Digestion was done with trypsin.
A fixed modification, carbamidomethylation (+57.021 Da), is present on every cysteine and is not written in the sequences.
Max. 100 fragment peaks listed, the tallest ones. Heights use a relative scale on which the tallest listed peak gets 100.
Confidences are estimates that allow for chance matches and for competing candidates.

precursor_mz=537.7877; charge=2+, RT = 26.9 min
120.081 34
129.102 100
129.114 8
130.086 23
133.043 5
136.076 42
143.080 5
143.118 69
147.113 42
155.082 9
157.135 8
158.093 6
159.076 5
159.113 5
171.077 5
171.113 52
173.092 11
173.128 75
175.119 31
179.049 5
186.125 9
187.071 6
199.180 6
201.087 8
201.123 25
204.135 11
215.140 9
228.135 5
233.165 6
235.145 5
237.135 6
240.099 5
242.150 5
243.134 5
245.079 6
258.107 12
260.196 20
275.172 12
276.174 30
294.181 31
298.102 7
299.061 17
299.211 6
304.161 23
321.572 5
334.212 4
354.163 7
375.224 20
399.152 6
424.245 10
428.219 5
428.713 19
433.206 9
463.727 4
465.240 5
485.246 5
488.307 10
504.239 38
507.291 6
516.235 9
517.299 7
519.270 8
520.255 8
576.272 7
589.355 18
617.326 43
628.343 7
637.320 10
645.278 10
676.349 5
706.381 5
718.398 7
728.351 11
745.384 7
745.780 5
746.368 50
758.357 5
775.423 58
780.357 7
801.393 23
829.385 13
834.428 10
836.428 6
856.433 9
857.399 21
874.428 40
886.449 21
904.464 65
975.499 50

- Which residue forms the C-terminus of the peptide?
  K, that is, lysine.

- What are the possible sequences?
  VAEGQ[Deamidated]TLDLK (prob. 99%)

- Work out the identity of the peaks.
  y1+ at 147.113; y2+ at 260.196; y3+ at 375.224; y4+ at 488.307; y5+ at 589.355; y6+ at 718.398; y7+ at 775.423; y8+ at 904.464; y9+ at 975.499; b2+ at 171.113; y1-H2O+ at 129.102; y1-NH3+ at 130.086; y8-H2O+ at 886.449; a2+ at 143.118; internal AEG-H2O at 240.099; internal AEG at 258.107

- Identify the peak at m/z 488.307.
  At m/z 488.307 the ion is y4+, which denotes the last 4 residues (LDLK), charge 1+.

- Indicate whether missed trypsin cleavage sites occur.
  None.

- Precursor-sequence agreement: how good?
  From the calculated m/z, 537.7875, an error of +0.4 ppm follows.

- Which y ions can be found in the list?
  y1, y2, y3, y4, y5, y6, y7, y8 and y9.